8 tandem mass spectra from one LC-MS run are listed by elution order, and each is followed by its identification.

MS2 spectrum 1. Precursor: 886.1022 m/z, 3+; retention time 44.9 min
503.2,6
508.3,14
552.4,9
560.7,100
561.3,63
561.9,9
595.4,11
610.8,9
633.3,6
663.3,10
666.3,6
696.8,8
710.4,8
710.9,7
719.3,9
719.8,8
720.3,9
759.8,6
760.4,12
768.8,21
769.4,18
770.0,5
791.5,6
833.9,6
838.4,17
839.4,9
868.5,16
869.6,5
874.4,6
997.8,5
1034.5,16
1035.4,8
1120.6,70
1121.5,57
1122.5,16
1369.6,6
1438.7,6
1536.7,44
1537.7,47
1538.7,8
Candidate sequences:
1) [TMTpro]-TDAAGAGDASGSGDVPGQGDASGK[TMTpro] 99%
Elemental formula: C95[13C]14H176N28[15N]4O44
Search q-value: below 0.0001
Order not shown by the fragments: T1-A4, G5-A6, G7-A9, S10-S12, G13-D14, P16-Q18, G19-D20, G23-K24
Assigned peaks:
503.2,6 = b(2)-H2O
508.3,14 = y(2)
552.4,9 = unassigned
560.7,100 = y(9)^2
561.3,63 = unassigned
561.9,9 = unassigned
595.4,11 = y(3)
610.8,9 = unassigned
633.3,6 = b(12)^2
663.3,10 = b(4)
666.3,6 = y(4)
696.8,8 = y(12)^2
710.4,8 = b(14)-H2O^2
710.9,7 = unassigned
719.3,9 = b(14)^2
719.8,8 = unassigned
720.3,9 = unassigned
759.8,6 = unassigned
760.4,12 = unassigned
768.8,21 = b(15)^2 or y(14)^2
769.4,18 = unassigned
770.0,5 = unassigned
791.5,6 = b(6)
833.9,6 = unassigned
838.4,17 = y(6)
839.4,9 = y(6) 13C
868.5,16 = unassigned
869.6,5 = unassigned
874.4,6 = unassigned
997.8,5 = y(20)^2
1034.5,16 = b(9)
1035.4,8 = b(9) 13C
1120.6,70 = y(9)
1121.5,57 = unassigned
1122.5,16 = unassigned
1369.6,6 = unassigned
1438.7,6 = unassigned
1536.7,44 = b(15)
1537.7,47 = b(15) 13C
1538.7,8 = unassigned

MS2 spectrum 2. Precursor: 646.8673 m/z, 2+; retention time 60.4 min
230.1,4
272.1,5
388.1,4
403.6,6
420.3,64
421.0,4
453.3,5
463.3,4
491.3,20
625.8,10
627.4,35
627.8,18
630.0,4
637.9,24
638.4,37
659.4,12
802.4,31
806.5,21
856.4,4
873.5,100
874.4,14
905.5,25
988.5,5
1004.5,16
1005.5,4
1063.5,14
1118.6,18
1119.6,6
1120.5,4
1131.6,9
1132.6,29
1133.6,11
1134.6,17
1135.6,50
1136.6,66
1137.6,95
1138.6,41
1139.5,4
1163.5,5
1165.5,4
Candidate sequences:
1) [TMTpro]-DAPAFVVNR 99%
Elemental formula: C52[13C]7H94N14[15N]2O16
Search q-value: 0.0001
Order not shown by the fragments: P3-A4
Assigned peaks:
230.1,4 = unassigned
272.1,5 = y(2)-NH3
388.1,4 = unassigned
403.6,6 = unassigned
420.3,64 = b(1)
421.0,4 = unassigned
453.3,5 = unassigned
463.3,4 = a(2)
491.3,20 = b(2)
625.8,10 = unassigned
627.4,35 = unassigned
627.8,18 = unassigned
630.0,4 = unassigned
637.9,24 = precursor-H2O^2
638.4,37 = unassigned
659.4,12 = b(4)
802.4,31 = y(7)
806.5,21 = b(5)
856.4,4 = y(8)-NH3
873.5,100 = y(8)
874.4,14 = y(8) 13C
905.5,25 = b(6)
988.5,5 = unassigned
1004.5,16 = b(7)
1005.5,4 = b(7) 13C
1063.5,14 = unassigned
1118.6,18 = b(8)
1119.6,6 = b(8) 13C
1120.5,4 = unassigned
1131.6,9 = unassigned
1132.6,29 = unassigned
1133.6,11 = unassigned
1134.6,17 = unassigned
1135.6,50 = unassigned
1136.6,66 = unassigned
1137.6,95 = unassigned
1138.6,41 = unassigned
1139.5,4 = unassigned
1163.5,5 = unassigned
1165.5,4 = unassigned

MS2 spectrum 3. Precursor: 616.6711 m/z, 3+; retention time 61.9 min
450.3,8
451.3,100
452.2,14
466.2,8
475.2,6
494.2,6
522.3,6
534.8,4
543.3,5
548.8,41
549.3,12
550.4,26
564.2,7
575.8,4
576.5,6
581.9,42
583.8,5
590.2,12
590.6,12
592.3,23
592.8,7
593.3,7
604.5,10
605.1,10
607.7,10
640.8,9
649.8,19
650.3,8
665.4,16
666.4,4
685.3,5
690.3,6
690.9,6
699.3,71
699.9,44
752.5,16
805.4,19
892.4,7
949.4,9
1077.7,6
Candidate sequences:
1) [TMTpro]-ENGTVSGFSDVK[TMTpro] 99%
Elemental formula: C68[13C]14H132N16[15N]4O27
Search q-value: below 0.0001
Order not shown by the fragments: E1-V5
Assigned peaks:
450.3,8 = y(5)^2
451.3,100 = y(1)
452.2,14 = y(1) 13C
466.2,8 = b(7)-H2O^2
475.2,6 = b(7)^2
494.2,6 = unassigned
522.3,6 = y(7)^2
534.8,4 = unassigned
543.3,5 = unassigned
548.8,41 = b(8)^2
549.3,12 = unassigned
550.4,26 = y(2)
564.2,7 = unassigned
575.8,4 = unassigned
576.5,6 = unassigned
581.9,42 = unassigned
583.8,5 = unassigned
590.2,12 = unassigned
590.6,12 = unassigned
592.3,23 = b(9)^2
592.8,7 = unassigned
593.3,7 = unassigned
604.5,10 = unassigned
605.1,10 = unassigned
607.7,10 = unassigned
640.8,9 = b(10)-H2O^2
649.8,19 = b(10)^2
650.3,8 = unassigned
665.4,16 = y(3)
666.4,4 = y(3) 13C
685.3,5 = unassigned
690.3,6 = b(11)-H2O^2
690.9,6 = unassigned
699.3,71 = b(11)^2
699.9,44 = unassigned
752.5,16 = y(4)
805.4,19 = b(5)
892.4,7 = b(6)
949.4,9 = b(7)
1077.7,6 = unassigned

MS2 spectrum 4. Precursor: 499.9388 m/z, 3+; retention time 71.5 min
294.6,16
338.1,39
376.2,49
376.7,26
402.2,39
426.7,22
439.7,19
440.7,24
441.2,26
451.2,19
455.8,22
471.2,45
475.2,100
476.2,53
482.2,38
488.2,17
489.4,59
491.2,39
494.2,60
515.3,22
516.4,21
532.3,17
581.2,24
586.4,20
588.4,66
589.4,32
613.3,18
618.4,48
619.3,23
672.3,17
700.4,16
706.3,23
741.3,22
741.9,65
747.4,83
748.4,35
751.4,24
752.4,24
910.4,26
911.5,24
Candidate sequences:
1) [TMTpro]-ALEEYLHYR 99%
Elemental formula: C63[13C]7H105N15[15N]2O19
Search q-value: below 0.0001
Order not shown by the fragments: A1-L2, Y8-R9
Assigned peaks:
294.6,16 = y(4)^2 or y(6)^3
338.1,39 = y(2)
376.2,49 = unassigned
376.7,26 = y(5)^2
402.2,39 = unassigned
426.7,22 = unassigned
439.7,19 = unassigned
440.7,24 = unassigned
441.2,26 = y(6)^2
451.2,19 = unassigned
455.8,22 = b(5)^2
471.2,45 = unassigned
475.2,100 = y(3)
476.2,53 = unassigned
482.2,38 = unassigned
488.2,17 = unassigned
489.4,59 = b(2)
491.2,39 = unassigned
494.2,60 = precursor-H2O^3
515.3,22 = unassigned
516.4,21 = unassigned
532.3,17 = unassigned
581.2,24 = b(7)^2
586.4,20 = unassigned
588.4,66 = y(4)
589.4,32 = y(4) 13C
613.3,18 = unassigned
618.4,48 = b(3)
619.3,23 = b(3) 13C
672.3,17 = unassigned
700.4,16 = unassigned
706.3,23 = unassigned
741.3,22 = unassigned
741.9,65 = unassigned
747.4,83 = b(4)
748.4,35 = b(4) 13C
751.4,24 = y(5)
752.4,24 = unassigned
910.4,26 = b(5)
911.5,24 = unassigned

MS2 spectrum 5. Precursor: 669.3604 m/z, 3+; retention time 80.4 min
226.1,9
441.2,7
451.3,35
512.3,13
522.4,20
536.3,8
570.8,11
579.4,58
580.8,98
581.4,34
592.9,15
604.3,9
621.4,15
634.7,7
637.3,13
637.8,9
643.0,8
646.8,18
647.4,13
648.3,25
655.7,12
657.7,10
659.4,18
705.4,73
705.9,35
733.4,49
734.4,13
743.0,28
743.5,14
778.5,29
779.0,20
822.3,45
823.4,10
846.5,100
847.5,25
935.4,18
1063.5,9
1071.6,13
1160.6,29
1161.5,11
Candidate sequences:
1) [TMTpro]-EGIELPQIYFAHER 99%
Elemental formula: C86[13C]7H141N21[15N]2O26
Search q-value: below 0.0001
Order not shown by the fragments: E1-I3, H12-R14
Assigned peaks:
226.1,9 = unassigned
441.2,7 = y(3)
451.3,35 = unassigned
512.3,13 = y(4)
522.4,20 = unassigned
536.3,8 = b(7)^2
570.8,11 = unassigned
579.4,58 = unassigned
580.8,98 = y(9)^2
581.4,34 = unassigned
592.9,15 = b(8)^2
604.3,9 = b(3)
621.4,15 = unassigned
634.7,7 = unassigned
637.3,13 = y(10)^2
637.8,9 = unassigned
643.0,8 = unassigned
646.8,18 = unassigned
647.4,13 = unassigned
648.3,25 = unassigned
655.7,12 = unassigned
657.7,10 = unassigned
659.4,18 = y(5)
705.4,73 = a(4)
705.9,35 = unassigned
733.4,49 = b(4)
734.4,13 = b(4) 13C
743.0,28 = unassigned
743.5,14 = unassigned
778.5,29 = unassigned
779.0,20 = unassigned
822.3,45 = y(6)
823.4,10 = y(6) 13C
846.5,100 = b(5)
847.5,25 = b(5) 13C
935.4,18 = y(7)
1063.5,9 = y(8)
1071.6,13 = b(7)
1160.6,29 = y(9)
1161.5,11 = y(9) 13C

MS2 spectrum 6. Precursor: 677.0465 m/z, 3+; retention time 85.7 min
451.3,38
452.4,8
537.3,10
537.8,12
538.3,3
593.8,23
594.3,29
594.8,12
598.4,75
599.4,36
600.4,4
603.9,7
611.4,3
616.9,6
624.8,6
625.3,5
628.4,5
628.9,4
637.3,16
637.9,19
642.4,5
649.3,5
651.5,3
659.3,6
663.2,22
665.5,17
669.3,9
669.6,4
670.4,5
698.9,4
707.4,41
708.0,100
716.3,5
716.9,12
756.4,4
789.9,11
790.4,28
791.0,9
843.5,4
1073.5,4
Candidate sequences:
1) [TMTpro]-VGYGSSFALSSAFK[TMTpro] 99%
Elemental formula: C82[13C]14H147N17[15N]4O26
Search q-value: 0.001
Order not shown by the fragments: V1-A8
Assigned peaks:
451.3,38 = y(1)
452.4,8 = y(1) 13C
537.3,10 = unassigned
537.8,12 = b(8)^2
538.3,3 = unassigned
593.8,23 = unassigned
594.3,29 = b(9)^2
594.8,12 = unassigned
598.4,75 = y(2)
599.4,36 = y(2) 13C
600.4,4 = unassigned
603.9,7 = unassigned
611.4,3 = unassigned
616.9,6 = unassigned
624.8,6 = unassigned
625.3,5 = unassigned
628.4,5 = b(10)-H2O^2
628.9,4 = unassigned
637.3,16 = b(10)^2
637.9,19 = unassigned
642.4,5 = unassigned
649.3,5 = unassigned
651.5,3 = y(3)-H2O
659.3,6 = unassigned
663.2,22 = unassigned
665.5,17 = unassigned
669.3,9 = y(3)
669.6,4 = unassigned
670.4,5 = unassigned
698.9,4 = unassigned
707.4,41 = b(12)-H2O^2
708.0,100 = unassigned
716.3,5 = unassigned
716.9,12 = b(12)^2
756.4,4 = y(4)
789.9,11 = unassigned
790.4,28 = b(13)^2
791.0,9 = unassigned
843.5,4 = y(5)
1073.5,4 = b(8)

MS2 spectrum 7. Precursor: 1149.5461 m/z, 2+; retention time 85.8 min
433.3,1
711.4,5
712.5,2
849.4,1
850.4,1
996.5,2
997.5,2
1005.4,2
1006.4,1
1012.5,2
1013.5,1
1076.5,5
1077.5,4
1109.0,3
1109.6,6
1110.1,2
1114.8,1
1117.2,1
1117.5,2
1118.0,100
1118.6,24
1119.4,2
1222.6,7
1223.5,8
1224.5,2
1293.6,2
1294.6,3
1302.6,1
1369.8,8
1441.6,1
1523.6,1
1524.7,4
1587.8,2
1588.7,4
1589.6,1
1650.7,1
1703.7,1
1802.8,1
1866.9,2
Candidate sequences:
1) [TMTpro]-QYDM[Oxidation]FAPEFSLSC[Carbamidomethyl]LNR 90%
Elemental formula: C95[13C]7H153N23[15N]2O31S2
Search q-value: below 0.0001
Order not shown by the fragments: Y2-D3, M4-F5, P7-E8, S10-R16
Assigned peaks:
433.3,1 = b(1)
711.4,5 = b(3)
712.5,2 = b(3) 13C
849.4,1 = y(7)
850.4,1 = unassigned
996.5,2 = unassigned
997.5,2 = unassigned
1005.4,2 = b(5)
1006.4,1 = b(5) 13C
1012.5,2 = unassigned
1013.5,1 = unassigned
1076.5,5 = b(6)
1077.5,4 = b(6) 13C
1109.0,3 = unassigned
1109.6,6 = unassigned
1110.1,2 = unassigned
1114.8,1 = unassigned
1117.2,1 = unassigned
1117.5,2 = unassigned
1118.0,100 = unassigned
1118.6,24 = unassigned
1119.4,2 = unassigned
1222.6,7 = y(10)
1223.5,8 = unassigned
1224.5,2 = unassigned
1293.6,2 = unassigned
1294.6,3 = unassigned
1302.6,1 = b(8)
1369.8,8 = unassigned
1441.6,1 = unassigned
1523.6,1 = unassigned
1524.7,4 = unassigned
1587.8,2 = unassigned
1588.7,4 = unassigned
1589.6,1 = unassigned
1650.7,1 = unassigned
1703.7,1 = unassigned
1802.8,1 = unassigned
1866.9,2 = unassigned

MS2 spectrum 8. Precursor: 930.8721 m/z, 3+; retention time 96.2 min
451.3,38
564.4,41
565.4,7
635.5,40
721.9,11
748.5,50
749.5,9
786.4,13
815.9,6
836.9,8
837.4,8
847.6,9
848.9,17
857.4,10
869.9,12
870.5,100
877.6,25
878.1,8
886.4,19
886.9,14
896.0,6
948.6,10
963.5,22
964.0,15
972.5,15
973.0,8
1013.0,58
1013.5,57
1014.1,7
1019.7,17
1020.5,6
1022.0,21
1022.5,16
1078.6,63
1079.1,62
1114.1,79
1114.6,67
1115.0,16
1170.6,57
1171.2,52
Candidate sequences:
1) [TMTpro]-SMTGHLLGGAGGVETVATVLALK[TMTpro] 90%
Elemental formula: C111[13C]14H214N28[15N]4O36S
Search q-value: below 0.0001
Order not shown by the fragments: S1-V13
Assigned peaks:
451.3,38 = y(1)
564.4,41 = y(2)
565.4,7 = y(2) 13C
635.5,40 = y(3)
721.9,11 = b(13)^2
748.5,50 = y(4)
749.5,9 = y(4) 13C
786.4,13 = b(14)^2
815.9,6 = unassigned
836.9,8 = unassigned
837.4,8 = b(15)^2
847.6,9 = y(5)
848.9,17 = unassigned
857.4,10 = unassigned
869.9,12 = unassigned
870.5,100 = unassigned
877.6,25 = b(16)-H2O^2
878.1,8 = unassigned
886.4,19 = b(16)^2
886.9,14 = unassigned
896.0,6 = unassigned
948.6,10 = y(6)
963.5,22 = b(18)-H2O^2
964.0,15 = unassigned
972.5,15 = b(18)^2
973.0,8 = unassigned
1013.0,58 = unassigned
1013.5,57 = unassigned
1014.1,7 = unassigned
1019.7,17 = y(7)
1020.5,6 = y(7) 13C
1022.0,21 = b(19)^2
1022.5,16 = unassigned
1078.6,63 = b(20)^2
1079.1,62 = unassigned
1114.1,79 = b(21)^2
1114.6,67 = unassigned
1115.0,16 = unassigned
1170.6,57 = b(22)^2
1171.2,52 = unassigned

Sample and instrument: Sample organism: Streptomyces formicae. Experimental condition: material: whole-cell biomass; medium: SFM agar; time: 5 days growth. Digested with trypsin. Instrument and fragmentation method: Orbitrap Eclipse, CID. The fragment scans are low resolution (about ±0.5 m/z).